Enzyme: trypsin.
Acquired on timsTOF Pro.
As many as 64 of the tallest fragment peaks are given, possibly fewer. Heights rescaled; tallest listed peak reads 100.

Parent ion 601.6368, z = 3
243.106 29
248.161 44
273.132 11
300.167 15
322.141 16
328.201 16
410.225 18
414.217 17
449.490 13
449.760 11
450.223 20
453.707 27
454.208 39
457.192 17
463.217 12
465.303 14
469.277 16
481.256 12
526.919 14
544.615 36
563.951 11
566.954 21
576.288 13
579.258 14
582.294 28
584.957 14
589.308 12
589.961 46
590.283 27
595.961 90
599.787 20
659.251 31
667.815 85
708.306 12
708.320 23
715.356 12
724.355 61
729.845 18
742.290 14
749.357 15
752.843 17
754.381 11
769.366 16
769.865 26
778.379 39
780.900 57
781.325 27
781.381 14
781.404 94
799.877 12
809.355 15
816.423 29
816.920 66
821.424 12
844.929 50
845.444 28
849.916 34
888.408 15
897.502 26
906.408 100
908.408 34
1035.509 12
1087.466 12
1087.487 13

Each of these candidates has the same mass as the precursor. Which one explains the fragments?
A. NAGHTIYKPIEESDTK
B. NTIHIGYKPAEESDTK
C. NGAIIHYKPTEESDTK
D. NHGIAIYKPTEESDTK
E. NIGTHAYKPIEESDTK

Option: C; peptide: NGAIIHYKPTEESDTK. Ion matches (b and y): 8 for A, 6 for B, 16 for C, 10 for D and 6 for E.

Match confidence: 0.99
Fragment annotation: {"243.106": "b3", "248.161": "y2", "414.217": "internal IHY", "450.223": "y4", "453.707": "y8(2+)", "457.192": "internal PTEE", "469.277": "b5", "544.615": "y14(3+)", "579.258": "y5", "589.308": "b6-NH3", "590.283": "y10-H2O(2+)", "595.961": "parent-NH3(3+)", "659.251": "internal PTEESD", "667.815": "y11(2+)", "708.306": "y6", "715.356": "y12-H2O(2+)", "724.355": "y12(2+)", "769.366": "b14-H2O(2+)", "769.865": "b14-NH3(2+)", "778.379": "b14(2+)", "780.900": "y13(2+)", "781.404": "y13(2+) 13C", "809.355": "y7", "816.423": "y14(2+)", "844.929": "y15(2+)", "888.408": "y8-H2O", "897.502": "b8", "906.408": "y8"}